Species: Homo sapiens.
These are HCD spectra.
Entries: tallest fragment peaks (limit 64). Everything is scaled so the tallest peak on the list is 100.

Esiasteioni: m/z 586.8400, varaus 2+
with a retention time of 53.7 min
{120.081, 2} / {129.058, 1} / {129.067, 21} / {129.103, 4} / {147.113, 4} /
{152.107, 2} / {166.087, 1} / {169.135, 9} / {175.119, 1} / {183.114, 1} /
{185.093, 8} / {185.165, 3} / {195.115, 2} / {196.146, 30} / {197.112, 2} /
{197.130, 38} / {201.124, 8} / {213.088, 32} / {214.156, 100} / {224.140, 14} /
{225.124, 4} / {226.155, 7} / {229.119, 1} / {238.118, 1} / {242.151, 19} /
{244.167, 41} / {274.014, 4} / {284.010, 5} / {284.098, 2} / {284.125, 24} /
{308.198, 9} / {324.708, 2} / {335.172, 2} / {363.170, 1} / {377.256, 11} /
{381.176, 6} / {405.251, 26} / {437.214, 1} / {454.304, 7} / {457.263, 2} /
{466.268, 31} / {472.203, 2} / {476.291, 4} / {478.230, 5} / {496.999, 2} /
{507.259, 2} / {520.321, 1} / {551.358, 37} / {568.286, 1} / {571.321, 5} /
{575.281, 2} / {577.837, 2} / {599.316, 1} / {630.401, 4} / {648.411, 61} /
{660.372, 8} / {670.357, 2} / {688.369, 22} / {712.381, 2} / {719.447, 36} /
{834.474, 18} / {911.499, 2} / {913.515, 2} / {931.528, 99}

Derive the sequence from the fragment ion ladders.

The uncharged mass of the precursor at m/z 586.8400 (2+) is 1171.665 Da.

We read the y series from the C-terminus, starting from water plus a proton (19.018):
y1 147.113: +128.095 = K
y2 244.167: +97.054 = P
y4 454.304: +210.137 = a gap that may be L/I + P (this step gives no order)
y5 551.358: +97.054 = P
y6 648.411: +97.053 = P
y7 719.447: +71.036 = A
y8 834.474: +115.027 = D
y9 931.528: +97.054 = P
Gap from the last y ion to MH+: 241.14 = a gap that may be L/I + Q (this step gives no order)

That gives [gap 241.14]PDAPP[gap 210.137]PK; these steps do not settle the rest.

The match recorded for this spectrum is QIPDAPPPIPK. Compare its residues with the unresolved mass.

Gap 241.14 -> QI (241.143)
Gap 210.137 -> PI (210.137)
Whole peptide: calculated 1171.660 Da, measured 1171.665.

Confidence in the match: 99%
Marked peaks: 214.156 -> a2 | 931.528 -> y9 | 648.411 -> y6 | 244.167 -> y2 | 551.358 -> y5 | 719.447 -> y7 | 213.088 -> internal PD | 466.268 -> y9(2+) | 405.251 -> internal PPPI | 284.125 -> internal PDA | 242.151 -> b2 | 834.474 -> y8 | 224.140 -> b2-H2O | 308.198 -> internal PPI | 185.093 -> internal PD-CO | 226.155 -> y2-H2O | 454.304 -> y4 | 381.176 -> internal PDAP | 478.230 -> internal PDAPP | 129.103 -> y1-H2O | 147.113 -> y1 | 225.124 -> b2-NH3 | 195.115 -> internal PP | 507.259 -> b5-H2O | 911.499 -> b9-H2O | 457.263 -> y9-H2O(2+) | 577.837 -> precursor-H2O(2+) | 913.515 -> y9-H2O | 324.708 -> y6(2+) | 575.281 -> internal PDAPPP